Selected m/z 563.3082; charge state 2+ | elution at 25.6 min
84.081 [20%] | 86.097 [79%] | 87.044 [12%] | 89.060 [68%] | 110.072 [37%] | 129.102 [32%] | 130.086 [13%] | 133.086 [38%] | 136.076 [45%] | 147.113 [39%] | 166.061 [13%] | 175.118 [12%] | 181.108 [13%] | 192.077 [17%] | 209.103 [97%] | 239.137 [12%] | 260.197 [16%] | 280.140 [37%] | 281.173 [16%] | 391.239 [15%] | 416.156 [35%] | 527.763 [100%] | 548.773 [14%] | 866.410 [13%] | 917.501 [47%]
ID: AHALNEVMIK (99%)
Modifications: none
Elemental formula: C49H84N14O14S
Precursor mass error: +0.6 ppm
Cleavages seen: 5 of 9
Protein match: DNA polymerase alpha catalytic subunit A (POL1, P13382)
Neutral mass: 1124.602 Da
Order taken from the database: A1-H2, L4-V7
Identified fragments:
84.081 [20%] [imm(K-NH3)] | 86.097 [79%] [imm(L/I)] | 87.044 [12%] [n/a] | 89.060 [68%] [n/a] | 110.072 [37%] [imm(H)] | 129.102 [32%] [y1-H2O] | 130.086 [13%] [y1-NH3] | 133.086 [38%] [n/a] | 136.076 [45%] [n/a] | 147.113 [39%] [y1] | 166.061 [13%] [n/a] | 175.118 [12%] [n/a] | 181.108 [13%] [a2] | 192.077 [17%] [n/a] | 209.103 [97%] [b2] | 239.137 [12%] [n/a] | 260.197 [16%] [y2] | 280.140 [37%] [b3] | 281.173 [16%] [n/a] | 391.239 [15%] [y3] | 416.156 [35%] [n/a] | 527.763 [100%] [n/a] | 548.773 [14%] [n/a] | 866.410 [13%] [b8] | 917.501 [47%] [y8]

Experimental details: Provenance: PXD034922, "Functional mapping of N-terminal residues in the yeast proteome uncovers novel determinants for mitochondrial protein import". Sample from Saccharomyces cerevisiae. Recorded for this sample: strain: BY4741; material: cells; genotype: ARD1-protein A tagged; treatment: bait Ard1p (NatA); extract: IgG affinity purification of translating ribosomes (sel-TRAP). The proteins underwent trypsin digestion. The measurements used Q Exactive as the mass spectrometer and HCD for fragmentation.